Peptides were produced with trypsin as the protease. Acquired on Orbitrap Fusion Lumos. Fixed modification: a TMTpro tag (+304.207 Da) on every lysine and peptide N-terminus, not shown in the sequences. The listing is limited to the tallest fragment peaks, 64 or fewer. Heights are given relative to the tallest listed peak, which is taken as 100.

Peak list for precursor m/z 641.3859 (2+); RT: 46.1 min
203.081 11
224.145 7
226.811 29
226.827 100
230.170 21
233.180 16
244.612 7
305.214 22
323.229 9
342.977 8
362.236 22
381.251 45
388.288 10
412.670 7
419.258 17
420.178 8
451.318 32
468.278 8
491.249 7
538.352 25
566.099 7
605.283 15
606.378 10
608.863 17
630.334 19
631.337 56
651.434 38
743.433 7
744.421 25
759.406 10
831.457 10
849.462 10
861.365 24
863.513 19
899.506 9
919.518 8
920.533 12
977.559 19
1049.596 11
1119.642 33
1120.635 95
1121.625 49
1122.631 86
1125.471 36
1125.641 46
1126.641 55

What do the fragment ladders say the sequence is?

Since the precursor at m/z 641.3859 has charge 2+, its neutral mass is 1280.757 Da.

Series: y; read from: C-terminus; start: water plus a proton (19.018):
y1 451.318: +432.300 = K(+304.21)
y2 538.352: +87.034 = S
y3 651.434: +113.082 = L/I
y5 863.513: +212.079 = perhaps D + P (order unknown)
y6 920.533: +57.020 = G
Difference between MH+ and the last y ion: 361.23 = G with the terminal +304.21

The b series goes from the N-terminus, and its starting value is a proton (1.007):
b1 362.236: +361.229 = G with the terminal +304.21
b2 419.258: +57.022 = G
b4 631.337: +212.079 = perhaps D + P (order unknown)
b5 744.421: +113.084 = L/I
b6 831.457: +87.036 = S
From the last b ion to the whole peptide (MH+, less water): 432.30 = K(+304.21)

Sequence with mass gaps: GG[gap 212.079]LSK. Mass does not tell L from I, so L stands for either.

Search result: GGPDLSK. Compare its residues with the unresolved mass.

212.079 Da is PD, whose residues add up to 212.080.
Its calculated mass is 1280.759 Da, and the precursor gives 1280.757.

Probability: 98%
Fragment matches: 631.337 [b4] | 651.434 [y3] | 451.318 [y1] | 538.352 [y2] | 744.421 [b5] | 362.236 [b1] | 305.214 [whole tag] | 863.513 [y5] | 419.258 [b2] | 920.533 [y6] | 831.457 [b6]